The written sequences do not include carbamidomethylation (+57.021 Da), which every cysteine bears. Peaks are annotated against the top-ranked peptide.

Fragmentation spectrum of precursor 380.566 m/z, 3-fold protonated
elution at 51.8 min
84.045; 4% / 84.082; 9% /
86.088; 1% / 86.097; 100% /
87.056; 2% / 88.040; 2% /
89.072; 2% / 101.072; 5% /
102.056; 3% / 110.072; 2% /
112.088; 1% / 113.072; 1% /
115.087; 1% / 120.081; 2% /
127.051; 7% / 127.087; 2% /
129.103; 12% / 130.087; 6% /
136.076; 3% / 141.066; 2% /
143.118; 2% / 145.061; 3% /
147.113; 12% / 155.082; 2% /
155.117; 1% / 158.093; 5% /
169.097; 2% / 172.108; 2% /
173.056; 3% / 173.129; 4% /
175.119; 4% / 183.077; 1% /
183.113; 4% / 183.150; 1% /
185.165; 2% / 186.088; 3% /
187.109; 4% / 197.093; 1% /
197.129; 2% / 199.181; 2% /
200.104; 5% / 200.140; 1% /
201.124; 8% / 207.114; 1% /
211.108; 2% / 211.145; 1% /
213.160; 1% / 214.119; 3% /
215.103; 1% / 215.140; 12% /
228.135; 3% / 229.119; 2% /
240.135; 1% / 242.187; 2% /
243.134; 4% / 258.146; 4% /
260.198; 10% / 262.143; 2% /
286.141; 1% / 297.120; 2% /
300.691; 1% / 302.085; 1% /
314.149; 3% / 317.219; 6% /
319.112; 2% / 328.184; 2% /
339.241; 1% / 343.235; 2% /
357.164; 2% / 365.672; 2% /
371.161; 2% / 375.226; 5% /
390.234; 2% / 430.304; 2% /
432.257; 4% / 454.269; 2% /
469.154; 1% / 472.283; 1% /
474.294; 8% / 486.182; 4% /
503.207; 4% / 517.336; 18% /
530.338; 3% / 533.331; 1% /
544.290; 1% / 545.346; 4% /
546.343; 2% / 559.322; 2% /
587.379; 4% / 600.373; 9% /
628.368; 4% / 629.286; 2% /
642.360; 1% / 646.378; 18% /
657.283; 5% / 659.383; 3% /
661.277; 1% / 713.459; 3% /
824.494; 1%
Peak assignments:
84.045: imm. Q-NH3
84.082: imm. K-NH3
86.097: imm. L/I
87.056: imm. N
88.040: imm. D
101.072: imm. Q
129.103: y1-H2O
130.087: y1-NH3
147.113: y1
187.109: y3-NH3(2+)
200.140: a2
211.108: b2-NH3
228.135: b2
262.143: y2
300.691: y5(2+)
314.149: internal-NAQ
339.241: internal-PLK
390.234: y3
454.269: internal-PLKD
600.373: y5
713.459: y6
824.494: y7-NH3
Putative peptide: INAQLPLKDK
Confidence: near certain
Also possible: -
Mods: none; Elemental formula: C51H90N14O15; Intensity explained: 43%; Species: Mus musculus; Observed mass: 1138.676 Da
Another precursor seems to contribute: GDIVDIK/2 at m/z 380.22, with b2 173.056, y2 260.198, b3 286.141, y3 375.226, y4 474.294, y5 587.379

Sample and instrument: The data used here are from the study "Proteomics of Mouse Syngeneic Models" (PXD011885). organism=Mus musculus. Proteolysis: trypsin. Peptides were fragmented with HCD and the spectra were recorded on Q Exactive.